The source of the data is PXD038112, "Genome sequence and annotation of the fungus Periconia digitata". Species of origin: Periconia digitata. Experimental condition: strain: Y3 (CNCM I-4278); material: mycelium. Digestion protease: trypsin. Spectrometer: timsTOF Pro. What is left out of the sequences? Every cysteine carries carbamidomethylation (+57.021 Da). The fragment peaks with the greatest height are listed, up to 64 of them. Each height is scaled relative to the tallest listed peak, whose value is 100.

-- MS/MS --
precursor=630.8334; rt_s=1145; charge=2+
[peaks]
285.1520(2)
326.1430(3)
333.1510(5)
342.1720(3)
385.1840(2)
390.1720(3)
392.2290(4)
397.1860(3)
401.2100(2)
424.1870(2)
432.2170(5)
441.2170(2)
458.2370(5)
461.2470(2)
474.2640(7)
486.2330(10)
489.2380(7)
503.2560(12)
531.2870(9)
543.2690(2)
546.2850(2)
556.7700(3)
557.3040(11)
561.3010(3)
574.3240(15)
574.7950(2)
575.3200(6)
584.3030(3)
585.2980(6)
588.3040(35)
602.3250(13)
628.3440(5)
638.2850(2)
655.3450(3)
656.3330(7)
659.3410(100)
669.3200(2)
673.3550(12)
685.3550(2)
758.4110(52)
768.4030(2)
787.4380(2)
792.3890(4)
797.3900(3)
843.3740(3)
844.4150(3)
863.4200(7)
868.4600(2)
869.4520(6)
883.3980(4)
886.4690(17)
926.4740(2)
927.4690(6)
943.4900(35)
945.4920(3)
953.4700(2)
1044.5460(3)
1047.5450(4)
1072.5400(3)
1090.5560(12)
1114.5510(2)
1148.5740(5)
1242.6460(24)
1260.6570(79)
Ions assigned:
ion	m/z
y6	474.2640
y7	531.2870
y8	588.3040
y9	659.3410
y10	758.4110
y11	886.4690
y12	943.4900
y13	1090.5560
b5	503.2560
b6	602.3250
b7	673.3550
b10	844.4150
b14	1114.5510
y11-NH3	869.4520
y12-NH3	926.4740
b5-NH3	486.2330
b6-NH3	585.2980
b7-H2O	655.3450
b7-NH3	656.3330
p	1260.6570
int(GQV)	285.1520
int(FGQ)	333.1510
int(GFGQ)	390.1720
Proposed peptide: LGFGQVAGGGGAAAK
Estimated confidence: 99%
PTMs: none | Elemental formula: C55H89N17O17 | Calculated mass: 1259.6622 Da | Explained intensity: 71% | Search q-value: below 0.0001 | From protein: Arf-GAP domain-containing protein (PDIGIT_LOCUS10279, A0A9W4UJL5) | Residues: 336-350 | Protein's organism: Periconia digitata | Measured neutral mass: 1259.652 Da